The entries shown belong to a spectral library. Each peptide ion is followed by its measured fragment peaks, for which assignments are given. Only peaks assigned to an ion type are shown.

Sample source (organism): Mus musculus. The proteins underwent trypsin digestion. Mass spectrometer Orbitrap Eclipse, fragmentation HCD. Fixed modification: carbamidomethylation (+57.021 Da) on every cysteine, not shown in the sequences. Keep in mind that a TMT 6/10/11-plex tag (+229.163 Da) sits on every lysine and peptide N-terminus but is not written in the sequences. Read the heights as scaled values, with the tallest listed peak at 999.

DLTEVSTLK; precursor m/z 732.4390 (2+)
230.170   999 "intact tag"
231.097   25 "int(TE)"
345.197   560 "b1"
376.276   420 "y1"
430.286   169 "a2"
458.281   208 "b2"
489.360   142 "y2"
531.334   62 "a3"
541.319   50 "b3-H2O"
559.329   197 "b3"
590.408   128 "y3"
660.377   136 "a4"
670.361   52 "b4-H2O"
677.440   248 "y4"
688.371   537 "b4"
723.435   64 "p-H2O 2+"
759.445   72 "a5"
776.508   127 "y5"
787.440   227 "b5"
846.477   26 "a6"
856.461   65 "b6-H2O"
874.472   155 "b6"
905.550   84 "y6"
947.525   30 "a7"
957.509   115 "b7-H2O"
975.518   70 "b7"
1006.597   107 "y7"
1070.593   51 "b8-H2O"
1088.606   51 "b8"
1119.682   74 "y8"
Probability correct: 0.99

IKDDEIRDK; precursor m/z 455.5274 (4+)
230.170   999 "intact tag"
315.259   43 "a1"
343.254   48 "b1"
376.276   642 "y1"
380.747   230 "y4 2+"
408.273   98 "b3 2+"
445.269   87 "y5 2+"
465.786   373 "b4 2+"
491.302   251 "y2"
502.782   54 "y6 2+"
530.308   114 "b5 2+"
588.318   30 "int(KDD)"
630.377   81 "y3-NH3"
Probability correct: 0.99